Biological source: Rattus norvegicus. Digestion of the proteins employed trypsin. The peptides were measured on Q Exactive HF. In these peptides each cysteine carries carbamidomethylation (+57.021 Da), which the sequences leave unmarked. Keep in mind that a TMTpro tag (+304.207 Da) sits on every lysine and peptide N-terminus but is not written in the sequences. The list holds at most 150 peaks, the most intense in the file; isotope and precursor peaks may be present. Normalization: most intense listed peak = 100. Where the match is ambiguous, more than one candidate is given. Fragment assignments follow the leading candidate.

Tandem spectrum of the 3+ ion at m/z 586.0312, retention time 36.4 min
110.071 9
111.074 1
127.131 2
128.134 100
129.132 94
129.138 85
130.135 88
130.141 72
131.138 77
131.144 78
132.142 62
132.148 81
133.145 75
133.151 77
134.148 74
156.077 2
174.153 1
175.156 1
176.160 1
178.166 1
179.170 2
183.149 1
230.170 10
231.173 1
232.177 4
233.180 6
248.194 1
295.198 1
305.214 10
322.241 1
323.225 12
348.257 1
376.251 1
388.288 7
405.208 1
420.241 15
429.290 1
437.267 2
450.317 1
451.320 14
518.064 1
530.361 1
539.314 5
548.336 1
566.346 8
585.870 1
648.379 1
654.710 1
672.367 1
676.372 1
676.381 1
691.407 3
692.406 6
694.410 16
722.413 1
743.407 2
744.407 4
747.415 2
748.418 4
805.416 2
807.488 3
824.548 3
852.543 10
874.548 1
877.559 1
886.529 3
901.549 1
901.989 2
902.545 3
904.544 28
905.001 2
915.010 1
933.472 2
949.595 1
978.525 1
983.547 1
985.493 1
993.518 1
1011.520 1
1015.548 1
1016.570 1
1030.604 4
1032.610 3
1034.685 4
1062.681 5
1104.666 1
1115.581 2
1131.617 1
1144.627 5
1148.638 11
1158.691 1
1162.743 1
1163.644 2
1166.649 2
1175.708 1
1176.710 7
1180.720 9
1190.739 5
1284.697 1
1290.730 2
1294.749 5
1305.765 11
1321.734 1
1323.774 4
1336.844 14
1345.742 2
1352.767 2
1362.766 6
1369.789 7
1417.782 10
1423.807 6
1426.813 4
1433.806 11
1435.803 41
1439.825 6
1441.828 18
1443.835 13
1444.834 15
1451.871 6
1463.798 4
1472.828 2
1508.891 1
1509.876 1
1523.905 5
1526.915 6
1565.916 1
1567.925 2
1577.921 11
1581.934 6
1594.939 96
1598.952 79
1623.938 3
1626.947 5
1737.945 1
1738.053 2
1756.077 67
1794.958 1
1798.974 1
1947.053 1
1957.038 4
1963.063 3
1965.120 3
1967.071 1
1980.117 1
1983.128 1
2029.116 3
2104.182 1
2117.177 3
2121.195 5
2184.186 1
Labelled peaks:
y(1) +K	451.320
y(2) +D	566.346
y(3) +Q	694.410
y(4) +L	807.488
y(5) +P	904.544
y(6) +K	1336.844
b(1) +D	420.241
b(2) +K	852.543
b(3) +P	949.595
b(4) +L	1062.681
b(5) +Q	1190.739
b(6) +D	1305.765
y(2)-18	548.336
y(5)-18	886.529
a(2)	824.548
a(4)	1034.685
a(5)	1162.743
parent	1756.077
whole tag	305.214
tag reporter	127.131
tag reporter	128.134
tag reporter	129.132
tag reporter	129.138
tag reporter	130.135
tag reporter	130.141
tag reporter	131.138
tag reporter	131.144
tag reporter	132.142
tag reporter	132.148
tag reporter	133.145
tag reporter	133.151
tag reporter	134.148
Proposed sequence: DKPLQDK
Match probability: 99%
Modified residues: only the fixed ones
Molecular formula: C60[13C]21H137N13[15N]6O22
Monoisotopic mass: 1755.0712 Da
Backbone bonds with an ion: 6 of 6
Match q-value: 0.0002
Organism: Rattus norvegicus